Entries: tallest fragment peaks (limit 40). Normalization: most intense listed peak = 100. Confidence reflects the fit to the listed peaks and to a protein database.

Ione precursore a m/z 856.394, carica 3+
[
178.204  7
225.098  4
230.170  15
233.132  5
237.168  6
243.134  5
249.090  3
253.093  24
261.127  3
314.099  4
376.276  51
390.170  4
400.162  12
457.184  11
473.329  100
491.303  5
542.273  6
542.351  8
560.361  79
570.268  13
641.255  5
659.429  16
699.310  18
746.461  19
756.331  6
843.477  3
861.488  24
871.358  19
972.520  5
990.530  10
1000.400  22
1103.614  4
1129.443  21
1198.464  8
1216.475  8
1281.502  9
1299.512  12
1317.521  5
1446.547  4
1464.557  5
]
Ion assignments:
mz,ion
225.098,a2
230.170,cleaved tag
233.132,int M(ox)L-CO
237.168,y2++
243.134,int LE
249.090,int TM(ox)
253.093,b2
261.127,int M(ox)L
376.276,y1
390.170,int M(ox)LE
400.162,b3
457.184,b4
473.329,y2
542.273,a5
542.351,y3-H2O
560.361,y3
570.268,b5
659.429,y4
699.310,b6
746.461,y5
756.331,b7
843.477,y6-H2O
861.488,y6
871.358,b8
972.520,y7-H2O
990.530,y7
1000.400,b9
1103.614,y8
1129.443,b10
1198.464,b11-H2O
1216.475,b11
1299.512,b12-H2O
1317.521,b12
1446.547,b13-H2O
1464.557,b13
Candidate: DHFGLEGDEESTM(ox)LEDSVSPK(tmt)
How sure: 0.99
Mods: oxidation on M13 and a TMT 6/10/11-plex tag on K21
Molecular formula: C105[13C]4H168N25[15N]O43S
Share of listed intensity explained: 95%
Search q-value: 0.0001
Taxon: Mus musculus
Neutral mass: 2566.160 Da
Order taken from the database: D1-H2

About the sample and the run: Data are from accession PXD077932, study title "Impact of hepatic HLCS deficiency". The sample originates from Mus musculus. Experimental condition: run type: fraction series; material: liver; genotype: Hlcs floxed; time: 24 h fasted; tmt mix: eGFP-injected control and iCre-injected Hlcs liver knockout; fraction: 1. The sample was digested using trypsin. Instrument used: Orbitrap Fusion Lumos. Fragmentation used: HCD.